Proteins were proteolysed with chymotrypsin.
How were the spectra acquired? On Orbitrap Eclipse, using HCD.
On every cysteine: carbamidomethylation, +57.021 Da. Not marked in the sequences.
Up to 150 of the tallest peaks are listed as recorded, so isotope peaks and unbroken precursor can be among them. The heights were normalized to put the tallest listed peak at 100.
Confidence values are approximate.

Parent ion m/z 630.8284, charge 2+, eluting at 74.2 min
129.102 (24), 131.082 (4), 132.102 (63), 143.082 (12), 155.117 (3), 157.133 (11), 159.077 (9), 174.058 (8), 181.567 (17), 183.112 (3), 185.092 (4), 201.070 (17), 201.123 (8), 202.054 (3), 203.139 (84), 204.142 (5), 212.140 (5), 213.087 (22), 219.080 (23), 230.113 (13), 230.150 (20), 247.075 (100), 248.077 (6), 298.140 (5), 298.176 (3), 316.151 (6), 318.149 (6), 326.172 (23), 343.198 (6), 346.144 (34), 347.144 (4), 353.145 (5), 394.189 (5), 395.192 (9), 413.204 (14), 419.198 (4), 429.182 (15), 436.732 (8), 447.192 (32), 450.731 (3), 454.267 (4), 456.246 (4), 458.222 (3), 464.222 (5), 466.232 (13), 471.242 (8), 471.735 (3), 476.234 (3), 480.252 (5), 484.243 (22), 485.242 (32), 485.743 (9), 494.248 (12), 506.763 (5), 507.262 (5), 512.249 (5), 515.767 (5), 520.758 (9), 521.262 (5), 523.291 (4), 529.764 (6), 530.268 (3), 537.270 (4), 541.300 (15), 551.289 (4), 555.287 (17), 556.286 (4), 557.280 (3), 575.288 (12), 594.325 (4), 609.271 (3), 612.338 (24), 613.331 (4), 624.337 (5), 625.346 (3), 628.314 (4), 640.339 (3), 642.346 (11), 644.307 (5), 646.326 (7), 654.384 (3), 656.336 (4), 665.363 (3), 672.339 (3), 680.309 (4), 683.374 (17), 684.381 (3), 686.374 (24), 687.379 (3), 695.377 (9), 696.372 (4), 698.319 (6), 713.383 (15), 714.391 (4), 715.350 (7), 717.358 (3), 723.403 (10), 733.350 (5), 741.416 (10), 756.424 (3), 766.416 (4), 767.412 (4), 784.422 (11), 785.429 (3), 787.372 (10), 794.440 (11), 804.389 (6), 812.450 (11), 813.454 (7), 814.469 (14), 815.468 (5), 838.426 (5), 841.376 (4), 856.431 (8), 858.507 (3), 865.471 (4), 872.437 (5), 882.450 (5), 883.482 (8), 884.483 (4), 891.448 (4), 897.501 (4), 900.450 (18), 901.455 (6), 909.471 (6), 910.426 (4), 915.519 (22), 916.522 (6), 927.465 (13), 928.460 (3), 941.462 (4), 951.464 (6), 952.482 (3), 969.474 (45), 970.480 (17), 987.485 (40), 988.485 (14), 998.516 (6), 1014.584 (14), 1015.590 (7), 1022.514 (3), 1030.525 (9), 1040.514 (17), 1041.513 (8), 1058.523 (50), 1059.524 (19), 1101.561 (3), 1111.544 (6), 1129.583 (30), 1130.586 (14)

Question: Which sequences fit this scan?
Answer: MDVTKPDLSAAL
Confidence in the match: firm
Also possible: none found

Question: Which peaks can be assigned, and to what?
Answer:
y1	132.10
y2	203.14
y7	686.37
y8	814.47
y9	915.52
y10	1014.58
b2	247.08
b3	346.14
b4	447.19
b5	575.29
b6	672.34
b7	787.37
b7^2+	394.19
b8	900.45
b8^2+	450.73
b9	987.49
b9^2+	494.25
b10	1058.52
b10^2+	529.76
y4-18	343.20
y9-18	897.50
b4-18	429.18
b5-18	557.28
b8-18	882.45
b9-18	969.47
b9-18^2+	485.24
b10-18	1040.51
b10-18^2+	520.76
b11-18	1111.54
a2	219.08
a3	318.15
a4	419.20
a10	1030.53
internal SA-28	131.08
internal AA	143.08
internal SA	159.08
internal VT-18	183.11
internal PD-28	185.09
internal VT	201.12
internal TK-18	212.14
internal PD	213.09
internal SAA	230.11
internal TK	230.15
internal DVT-18	298.14
internal DVT	316.15
internal PDL	326.17
internal PDLS	413.20
internal KPDL	454.27
internal PDLSA	484.24
y2 M+1	204.14
b2 M+1	248.08
b3 M+1	347.14
b9-18^2+ M+1	485.74
b10-18^2+ M+1	521.26
b10^2+ M+1	530.27
y7 M+1	687.38
y8 M+1	815.47
b8 M+1	901.46
y9 M+1	916.52
b9-18 M+1	970.48
b9 M+1	988.49
y10 M+1	1015.59
b10-18 M+1	1041.51
b10 M+1	1059.52

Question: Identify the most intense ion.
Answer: The signal at m/z 247.075 is annotated b2: the first 2 residues (MD), charge 1+.